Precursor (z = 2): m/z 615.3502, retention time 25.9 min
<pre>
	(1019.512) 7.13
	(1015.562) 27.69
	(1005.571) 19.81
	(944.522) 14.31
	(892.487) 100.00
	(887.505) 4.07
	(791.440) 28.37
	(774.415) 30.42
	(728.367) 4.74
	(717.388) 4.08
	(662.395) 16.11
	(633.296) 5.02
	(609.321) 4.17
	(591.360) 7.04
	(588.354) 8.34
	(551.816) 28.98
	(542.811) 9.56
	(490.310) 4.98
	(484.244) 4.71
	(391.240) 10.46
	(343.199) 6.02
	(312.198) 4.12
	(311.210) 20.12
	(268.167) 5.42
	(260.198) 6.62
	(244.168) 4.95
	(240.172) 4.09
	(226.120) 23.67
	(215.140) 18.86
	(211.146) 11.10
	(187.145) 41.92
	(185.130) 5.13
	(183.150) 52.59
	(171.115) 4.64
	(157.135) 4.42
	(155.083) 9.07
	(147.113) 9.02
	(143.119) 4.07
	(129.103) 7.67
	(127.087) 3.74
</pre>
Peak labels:
mz,ion
187.145,a2
215.140,b2
268.167,b3-18
343.199,b4
588.354,y6
717.388,y7
774.415,y8
887.505,y9
944.522,y10
1015.562,y11
Best match: TIAGLGEAAALSR
How sure: confident
Alternative assignments: none close
Modified residues: none | Chemical formula: C52H92N16O18 | Calculated monoisotopic mass: 1228.6776 Da | Mass error: +6.7 ppm | Share of listed intensity explained: 27% | Bond coverage: 6 of 12 | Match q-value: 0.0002 | Observed mass: 1228.686 Da | Residues the ladder does not order: T1-I2, A8-R13

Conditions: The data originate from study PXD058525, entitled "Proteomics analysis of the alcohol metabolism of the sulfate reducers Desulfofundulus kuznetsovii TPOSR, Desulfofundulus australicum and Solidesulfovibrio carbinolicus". Experimental condition: material: cells; genotype: wild type; treatment: electron donor: ethanol; dose: 20 mM; medium: sulfate basal medium with cobalt and vitamin B12; time: mid-exponential phase. The enzyme used for digestion was trypsin. Data were collected with HCD fragmentation on Orbitrap Exploris 480.